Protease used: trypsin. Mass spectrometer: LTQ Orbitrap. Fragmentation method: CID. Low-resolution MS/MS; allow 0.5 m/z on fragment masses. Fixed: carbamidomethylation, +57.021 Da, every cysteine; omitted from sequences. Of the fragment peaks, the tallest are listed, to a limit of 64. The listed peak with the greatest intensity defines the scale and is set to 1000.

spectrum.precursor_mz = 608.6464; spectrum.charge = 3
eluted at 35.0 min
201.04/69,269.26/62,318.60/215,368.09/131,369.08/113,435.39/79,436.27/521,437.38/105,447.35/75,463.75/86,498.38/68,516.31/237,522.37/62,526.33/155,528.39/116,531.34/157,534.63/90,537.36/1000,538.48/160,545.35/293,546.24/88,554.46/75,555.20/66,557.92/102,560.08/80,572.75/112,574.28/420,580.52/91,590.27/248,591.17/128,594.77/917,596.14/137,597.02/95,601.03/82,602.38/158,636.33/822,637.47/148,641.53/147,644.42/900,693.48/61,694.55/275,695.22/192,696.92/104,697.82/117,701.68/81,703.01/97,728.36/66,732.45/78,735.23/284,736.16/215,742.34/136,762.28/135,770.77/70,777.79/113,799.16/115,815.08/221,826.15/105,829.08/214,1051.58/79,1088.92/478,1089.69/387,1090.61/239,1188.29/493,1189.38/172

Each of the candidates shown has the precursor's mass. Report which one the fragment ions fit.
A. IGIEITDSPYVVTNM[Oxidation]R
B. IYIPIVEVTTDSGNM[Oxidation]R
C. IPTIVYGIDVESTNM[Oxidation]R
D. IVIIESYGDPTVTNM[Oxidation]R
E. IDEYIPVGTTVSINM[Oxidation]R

Best fit: A
b and y ions matched: 14 for A, 4 for B, 3 for C, 8 for D and 8 for E.

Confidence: very high
Fragment ions: 436.27 is y3+; 537.36 is y4+; 269.26 is y4++; 636.33 is y5+; 735.23 is y6+; 770.77 is y13++; 526.33 is b5+; 742.34 is b7+; 463.75 is b9++; 545.35 is b10++; 594.77 is b11++; 644.42 is b12++; 695.22 is b13++; 437.38 is y3+ 13C; 538.48 is y4+ 13C; 637.47 is y5+ 13C